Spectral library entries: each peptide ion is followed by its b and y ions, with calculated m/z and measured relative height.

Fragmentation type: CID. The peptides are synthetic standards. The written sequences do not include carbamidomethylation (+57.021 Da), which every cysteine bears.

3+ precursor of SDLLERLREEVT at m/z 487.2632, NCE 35
* 203.0663 [24] <b2>
* 219.1339 [4] <y2>
* 316.1503 [14] <b3>
* 317.1638 [2] <y5(2+)>
* 348.1765 [1] <y3>
* 357.6927 [1] <b6(2+)>
* 373.7058 [1] <y6(2+)>
* 414.2347 [10] <b7(2+)>
* 429.2344 [6] <b4>
* 451.7563 [6] <y7(2+)>
* 477.2191 [3] <y4>
* 492.2853 [2] <b8(2+)>
* 516.2776 [36] <y8(2+)>
* 556.8066 [7] <b9(2+)>
* 558.2770 [2] <b5>
* 572.8196 [55] <y9(2+)>
* 621.3279 [132] <b10(2+)>
* 629.3617 [146] <y10(2+)>
* 633.3203 [1] <y5>
* 670.8621 [999] <b11(2+)>
* 686.8752 [14] <y11(2+)>
* 714.3781 [1] <b6>
* 746.4043 [1] <y6>
* 827.4622 [1] <b7>
* 902.5054 [1] <y7>

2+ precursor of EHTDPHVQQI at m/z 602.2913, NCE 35
* 260.1605 [86] <y2>
* 267.1088 [118] <b2>
* 359.1512 [1] <b6(2+)>
* 361.2032 [1] <y6(2+)>
* 368.1565 [25] <b3>
* 388.2191 [65] <y3>
* 408.6854 [3] <b7(2+)>
* 469.2405 [2] <y8(2+)>
* 472.7147 [53] <b8(2+)>
* 483.1834 [420] <b4>
* 487.2875 [44] <y4>
* 536.7440 [319] <b9(2+)>
* 624.3464 [19] <y5>
* 717.2951 [40] <b6>
* 721.3992 [999] <y6>
* 816.3635 [120] <b7>
* 836.4261 [67] <y7>
* 937.4738 [189] <y8>
* 944.4221 [91] <b8>
* 1072.4806 [4] <b9>
* 1074.5327 [1] <y9>

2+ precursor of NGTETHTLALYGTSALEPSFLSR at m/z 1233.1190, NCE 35
* 375.2350 [11] <y3>
* 402.1619 [2] <b4>
* 503.2096 [5] <b5>
* 522.3035 [18] <y4>
* 601.2960 [4] <b11(2+)>
* 604.3195 [5] <y11(2+)>
* 609.3355 [21] <y5>
* 629.8068 [1] <b12(2+)>
* 640.2686 [57] <b6>
* 680.3306 [12] <b13(2+)>
* 706.3882 [999] <y6>
* 741.3162 [101] <b7>
* 759.3652 [1] <b15(2+)>
* 806.4225 [1] <y15(2+)>
* 835.4308 [285] <y7>
* 854.4003 [160] <b8>
* 880.4285 [15] <b17(2+)>
* 913.4883 [1] <y17(2+)>
* 925.4374 [321] <b9>
* 948.5149 [188] <y8>
* 982.0178 [71] <y18(2+)>
* 1019.5520 [179] <y9>
* 1032.5416 [73] <y19(2+)>
* 1038.5215 [373] <b10>
* 1097.0630 [19] <y20(2+)>
* 1102.5471 [6] <b21(2+)>
* 1106.5841 [239] <y10>
* 1146.0631 [4] <b22(2+)>
* 1147.5868 [34] <y21(2+)>
* 1176.0975 [59] <y22(2+)>
* 1201.5848 [463] <b11>
* 1207.6317 [215] <y11>
* 1258.6062 [75] <b12>
* 1264.6532 [840] <y12>
* 1359.6539 [95] <b13>
* 1427.7166 [738] <y13>
* 1446.6859 [51] <b14>
* 1517.7230 [69] <b15>
* 1540.8005 [486] <y14>
* 1611.8376 [539] <y15>
* 1630.8071 [190] <b16>
* 1724.9218 [278] <y16>
* 1759.8497 [547] <b17>
* 1825.9695 [228] <y17>
* 1856.9025 [7] <b18>
* 1943.9346 [7] <b19>
* 1963.0283 [49] <y18>

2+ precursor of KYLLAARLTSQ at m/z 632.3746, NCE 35
* 234.1084 [87] <y2>
* 292.1656 [104] <b2>
* 295.1891 [2] <b5(2+)>
* 335.1561 [26] <y3>
* 338.1928 [3] <y6(2+)>
* 373.7114 [4] <y7(2+)>
* 405.2496 [141] <b3>
* 408.7581 [11] <b7(2+)>
* 430.2534 [14] <y8(2+)>
* 448.2402 [30] <y4>
* 465.3002 [11] <b8(2+)>
* 486.7955 [21] <y9(2+)>
* 515.8240 [160] <b9(2+)>
* 518.3337 [245] <b4>
* 559.3400 [255] <b10(2+)>
* 568.3271 [83] <y10(2+)>
* 589.3708 [209] <b5>
* 604.3413 [220] <y5>
* 660.4079 [77] <b6>
* 675.3784 [552] <y6>
* 746.4155 [999] <y7>
* 816.5090 [98] <b7>
* 859.4996 [805] <y8>
* 929.5931 [126] <b8>
* 972.5837 [875] <y9>
* 1030.6407 [215] <b9>
* 1117.6729 [152] <b10>
* 1135.6470 [713] <y10>

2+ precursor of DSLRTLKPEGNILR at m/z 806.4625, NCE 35
* 288.2030 [3] <y2>
* 316.1503 [2] <b3>
* 401.2871 [4] <y3>
* 456.2691 [3] <b8(2+)>
* 472.2514 [20] <b4>
* 515.3300 [4] <y4>
* 520.3166 [4] <y9(2+)>
* 549.3011 [2] <b10(2+)>
* 572.3515 [116] <y5>
* 573.2991 [32] <b5>
* 606.3226 [7] <b11(2+)>
* 648.8909 [18] <y11(2+)>
* 662.8646 [7] <b12(2+)>
* 686.3832 [20] <b6>
* 701.3940 [9] <y6>
* 705.4330 [28] <y12(2+)>
* 719.4066 [15] <b13(2+)>
* 748.9490 [999] <y13(2+)>
* 798.4468 [128] <y7>
* 814.4781 [28] <b7>
* 911.5309 [5] <b8>
* 926.5418 [41] <y8>
* 1039.6259 [31] <y9>
* 1040.5735 [92] <b9>
* 1097.5950 [7] <b10>
* 1140.6736 [53] <y10>
* 1211.6378 [5] <b11>
* 1296.7747 [4] <y11>
* 1324.7219 [5] <b12>
* 1409.8588 [11] <y12>
* 1437.8060 [38] <b13>

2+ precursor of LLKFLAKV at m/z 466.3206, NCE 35
* 227.1754 [293] <b2>
* 246.1812 [143] <y2>
* 289.1891 [1] <y5(2+)>
* 308.2151 [1] <b5(2+)>
* 317.2183 [135] <y3>
* 353.2365 [662] <y6(2+)>
* 355.2704 [52] <b3>
* 407.7811 [487] <b7(2+)>
* 409.7786 [289] <y7(2+)>
* 430.3024 [155] <y4>
* 502.3388 [124] <b4>
* 577.3708 [673] <y5>
* 615.4229 [165] <b5>
* 686.4600 [581] <b6>
* 705.4658 [999] <y6>
* 814.5549 [110] <b7>
* 818.5499 [87] <y7>

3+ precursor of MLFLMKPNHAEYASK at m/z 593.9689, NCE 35
* 234.1448 [5] <y2>
* 245.1318 [68] <b2>
* 299.1476 [1] <y5(2+)>
* 305.1819 [3] <y3>
* 334.6661 [1] <y6(2+)>
* 392.2002 [64] <b3>
* 403.1956 [7] <y7(2+)>
* 431.2399 [1] <b7(2+)>
* 460.2170 [3] <y8(2+)>
* 468.2453 [16] <y4>
* 488.2614 [4] <b8(2+)>
* 505.2843 [16] <b4>
* 508.7434 [33] <y9(2+)>
* 556.7908 [22] <b9(2+)>
* 572.7909 [45] <y10(2+)>
* 597.2878 [2] <y5>
* 636.3248 [8] <b5>
* 638.3112 [193] <y11(2+)>
* 656.8307 [9] <b11(2+)>
* 668.3250 [36] <y6>
* 694.8532 [231] <y12(2+)>
* 738.3623 [4] <b12(2+)>
* 764.4197 [3] <b6>
* 768.3874 [999] <y13(2+)>
* 773.8809 [5] <b13(2+)>
* 805.3839 [6] <y7>
* 817.3969 [14] <b14(2+)>
* 824.9294 [137] <y14(2+)>
* 861.4725 [2] <b7>
* 919.4268 [2] <y8>
* 975.5154 [3] <b8>
* 1016.4796 [44] <y9>
* 1112.5743 [1] <b9>
* 1144.5746 [2] <y10>
* 1183.6115 [1] <b10>
* 1275.6150 [1] <y11>
* 1388.6991 [1] <y12>
* 1475.7174 [1] <b12>

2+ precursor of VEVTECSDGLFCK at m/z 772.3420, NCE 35
* 229.1183 [161] <b2>
* 307.1435 [254] <y2>
* 328.1867 [136] <b3>
* 370.1758 [5] <y6(2+)>
* 413.6918 [5] <y7(2+)>
* 429.2344 [103] <b4>
* 454.2119 [729] <y3>
* 558.2285 [185] <y9(2+)>
* 558.2770 [185] <b5>
* 567.2960 [84] <y4>
* 608.7523 [103] <y10(2+)>
* 624.3174 [409] <y5>
* 658.2865 [774] <y11(2+)>
* 718.3076 [107] <b6>
* 722.8078 [101] <y12(2+)>
* 739.3444 [343] <y6>
* 805.3397 [58] <b7>
* 826.3763 [468] <y7>
* 920.3666 [245] <b8>
* 977.3881 [79] <b9>
* 986.4070 [999] <y8>
* 1090.4722 [451] <b10>
* 1115.4496 [575] <y9>
* 1216.4973 [995] <y10>
* 1237.5405 [320] <b11>
* 1315.5657 [398] <y11>
* 1397.5712 [179] <b12>
* 1444.6083 [11] <y12>

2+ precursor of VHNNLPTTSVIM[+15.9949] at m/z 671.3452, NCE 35
* 237.1346 [26] <b2>
* 279.1373 [314] <y2>
* 338.1823 [3] <b6(2+)>
* 351.1775 [12] <b3>
* 378.2057 [51] <y3>
* 439.2299 [16] <b8(2+)>
* 465.2205 [197] <b4>
* 465.2378 [197] <y4>
* 482.7460 [23] <b9(2+)>
* 532.2802 [113] <b10(2+)>
* 566.2854 [72] <y5>
* 578.3045 [951] <b5>
* 588.8222 [169] <b11(2+)>
* 621.8110 [30] <y11(2+)>
* 675.3573 [3] <b6>
* 764.3859 [999] <y7>
* 776.4050 [66] <b7>
* 877.4526 [168] <b8>
* 877.4699 [168] <y8>
* 964.4847 [89] <b9>
* 991.5129 [11] <y9>
* 1063.5531 [388] <b10>
* 1105.5558 [17] <y10>
* 1176.6372 [341] <b11>